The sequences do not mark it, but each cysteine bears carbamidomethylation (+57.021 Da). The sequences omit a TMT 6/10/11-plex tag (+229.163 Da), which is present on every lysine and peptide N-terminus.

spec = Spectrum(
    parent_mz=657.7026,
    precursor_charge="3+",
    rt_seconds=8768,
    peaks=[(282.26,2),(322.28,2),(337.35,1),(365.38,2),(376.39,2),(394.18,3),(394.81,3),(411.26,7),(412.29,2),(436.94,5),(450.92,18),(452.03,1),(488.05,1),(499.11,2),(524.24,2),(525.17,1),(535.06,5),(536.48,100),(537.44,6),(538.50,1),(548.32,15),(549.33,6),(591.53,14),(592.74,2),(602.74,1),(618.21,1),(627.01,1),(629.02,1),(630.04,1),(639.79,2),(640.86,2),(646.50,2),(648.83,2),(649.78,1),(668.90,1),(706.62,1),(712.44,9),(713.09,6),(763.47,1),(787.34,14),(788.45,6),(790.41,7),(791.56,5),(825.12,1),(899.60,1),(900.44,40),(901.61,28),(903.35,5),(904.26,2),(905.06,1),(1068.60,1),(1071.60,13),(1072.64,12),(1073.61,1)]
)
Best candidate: QPFAGGIPAIEIPQ(deam)FR, highly likely
Elemental formula: C90[13C]4H144N21[15N]O24 | Monoisotopic mass: 1970.0828 Da | Bond coverage: 5 of 15 | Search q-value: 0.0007 | Source protein: dihydropyrimidine dehydrogenase (NADP(+)) (PAPYR_2780, A0ABQ8UP25) | Location: 215-230 | Measured neutral mass: 1970.086 Da
Interpreted peaks:
548.32: y_4
790.41: y_6
903.35: y_7
1071.60: y_9
536.48: y_9²⁺
787.34: b_6
900.44: b_7
535.06: b_9²⁺
591.53: b_10²⁺
450.92: y_3 or b_7²⁺
712.44: b_12²⁺ or b_5-H2O
549.33: y_4 13C
788.45: b_6 13C
901.61: b_7 13C
904.26: y_7 13C

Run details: Species sampled: Paratrimastix pyriformis. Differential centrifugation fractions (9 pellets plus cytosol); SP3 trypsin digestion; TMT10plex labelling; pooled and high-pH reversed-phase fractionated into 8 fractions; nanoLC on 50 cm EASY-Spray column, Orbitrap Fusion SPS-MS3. The sample: material: cells; tmt channels: differential centrifugation subcellular fractions (LOPIT). Proteolysis: trypsin. The mass spectrometer used was Orbitrap Fusion, with CID as the fragmentation method. Fragment masses are of low resolution, good to about 0.5 m/z.